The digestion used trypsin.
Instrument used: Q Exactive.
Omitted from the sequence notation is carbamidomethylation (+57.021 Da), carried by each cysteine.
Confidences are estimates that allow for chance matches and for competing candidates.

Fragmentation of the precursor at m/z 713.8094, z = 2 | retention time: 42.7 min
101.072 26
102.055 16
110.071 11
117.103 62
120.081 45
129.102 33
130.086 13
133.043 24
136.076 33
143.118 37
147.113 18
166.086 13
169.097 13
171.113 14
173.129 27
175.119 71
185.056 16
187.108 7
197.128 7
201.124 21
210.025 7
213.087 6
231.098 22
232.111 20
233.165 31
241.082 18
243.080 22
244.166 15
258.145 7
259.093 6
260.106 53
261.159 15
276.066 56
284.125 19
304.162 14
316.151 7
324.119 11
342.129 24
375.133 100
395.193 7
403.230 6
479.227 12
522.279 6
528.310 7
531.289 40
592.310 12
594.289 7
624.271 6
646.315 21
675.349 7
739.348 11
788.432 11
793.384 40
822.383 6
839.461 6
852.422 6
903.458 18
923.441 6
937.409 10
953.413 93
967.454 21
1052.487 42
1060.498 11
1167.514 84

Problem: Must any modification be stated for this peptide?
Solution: None.

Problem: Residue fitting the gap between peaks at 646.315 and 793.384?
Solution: The observed gap, 147.069, agrees with the residue mass of phenylalanine (F), 147.068.

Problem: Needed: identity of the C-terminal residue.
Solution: Arginine, written R.

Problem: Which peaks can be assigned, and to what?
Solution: {"101.072": "Imm-Q", "102.055": "Imm-E", "120.081": "Imm-F", "133.043": "Imm-C(cam)", "175.119": "y1", "232.111": "a2", "260.106": "b2", "276.066": "CD internal", "304.162": "y2", "375.133": "b3", "403.230": "y3", "531.289": "y4", "646.315": "y5", "793.384": "y6", "953.413": "y7", "1052.487": "y8", "1167.514": "y9"}

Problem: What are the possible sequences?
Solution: VCDVCFDQVER
Match probability: 99%